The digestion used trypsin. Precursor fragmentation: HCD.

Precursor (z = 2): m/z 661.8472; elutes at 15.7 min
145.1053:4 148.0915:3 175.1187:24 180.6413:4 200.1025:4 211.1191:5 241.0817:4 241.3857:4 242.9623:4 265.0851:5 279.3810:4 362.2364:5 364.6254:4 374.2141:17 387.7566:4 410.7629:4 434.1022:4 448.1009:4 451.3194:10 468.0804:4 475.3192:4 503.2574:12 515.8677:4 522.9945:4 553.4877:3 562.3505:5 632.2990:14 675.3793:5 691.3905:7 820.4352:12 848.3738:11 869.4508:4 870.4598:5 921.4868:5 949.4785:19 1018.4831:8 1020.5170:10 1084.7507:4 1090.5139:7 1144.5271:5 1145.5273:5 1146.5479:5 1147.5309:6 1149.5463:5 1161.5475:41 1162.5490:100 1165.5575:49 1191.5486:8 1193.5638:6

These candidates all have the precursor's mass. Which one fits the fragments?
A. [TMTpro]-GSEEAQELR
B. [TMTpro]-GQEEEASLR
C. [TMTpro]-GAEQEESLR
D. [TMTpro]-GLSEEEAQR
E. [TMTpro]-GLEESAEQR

[TMTpro]-GLSEEEAQR, choice D. The b and y ion matches total 2 for A, 2 for B, 2 for C, 12 for D and 7 for E.

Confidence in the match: almost certain, 99%
Fragment assignments: {"175.1187": "y1", "949.4785": "b6", "374.2141": "y3", "632.2990": "y5", "503.2574": "y4", "820.4352": "b5", "848.3738": "y7", "1020.5170": "b7", "691.3905": "b4", "921.4868": "a6", "362.2364": "b1", "562.3505": "b3", "475.3192": "b2"}